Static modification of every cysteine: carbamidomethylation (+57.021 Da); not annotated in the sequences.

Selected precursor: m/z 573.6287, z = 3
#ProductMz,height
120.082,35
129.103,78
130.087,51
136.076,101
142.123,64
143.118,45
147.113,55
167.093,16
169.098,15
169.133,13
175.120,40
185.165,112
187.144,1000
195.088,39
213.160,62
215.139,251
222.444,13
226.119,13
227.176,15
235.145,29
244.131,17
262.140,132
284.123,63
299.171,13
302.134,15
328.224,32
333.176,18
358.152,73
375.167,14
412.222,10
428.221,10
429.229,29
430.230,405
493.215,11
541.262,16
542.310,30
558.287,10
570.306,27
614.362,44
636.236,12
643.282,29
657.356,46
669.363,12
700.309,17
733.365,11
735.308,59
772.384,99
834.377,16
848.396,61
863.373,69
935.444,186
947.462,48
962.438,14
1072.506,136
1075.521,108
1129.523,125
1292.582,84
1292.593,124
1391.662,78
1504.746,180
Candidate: TILVYGHYDVQPADK
Reliability: firm, 99%
Chemical formula: C79H119N19O24 | Calculated mass: 1717.8675 Da | Precursor mass error: -1.9 ppm | Share of listed intensity explained: 79% | Backbone bonds with an ion: 13 of 14 | Taxon: Verticillium dahliae
Fragment ions: 129.103: y1-18 | 130.087: y1-17 | 136.076: immonium Y | 147.113: y1 | 167.093: y3(2+) | 169.098: int. PA | 185.165: int. LV-28 | 187.144: a2 | 195.088: int. GH | 213.160: int. LV | 215.139: b2 | 226.119: int. QP | 227.176: int. IL | 244.131: y2-18 | 262.140: y2 | 284.123: int. PAD | 328.224: b3 | 333.176: y3 | 358.152: int. YGH | 412.222: y4-18 | 430.230: y4 | 541.262: y5-17 | 558.287: y5 | 657.356: y6 | 772.384: y7 | 935.444: y8 | 1072.506: y9 | 1129.523: y10 | 1292.593: y11 | 1391.662: y12 | 1504.746: y13

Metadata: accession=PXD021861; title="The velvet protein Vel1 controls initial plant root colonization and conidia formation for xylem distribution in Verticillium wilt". Sample from Verticillium dahliae JR2. Sample details: strain: JR2; material: mycelium; medium: potato dextrose medium; time: 72 h growth; extract: GFP-Trap affinity pull-down. Protease for the digest: trypsin. Instrument used: Q Exactive HF. The peak lists were processed by MaxQuant, which moves fragments of known charge to their 1+ m/z.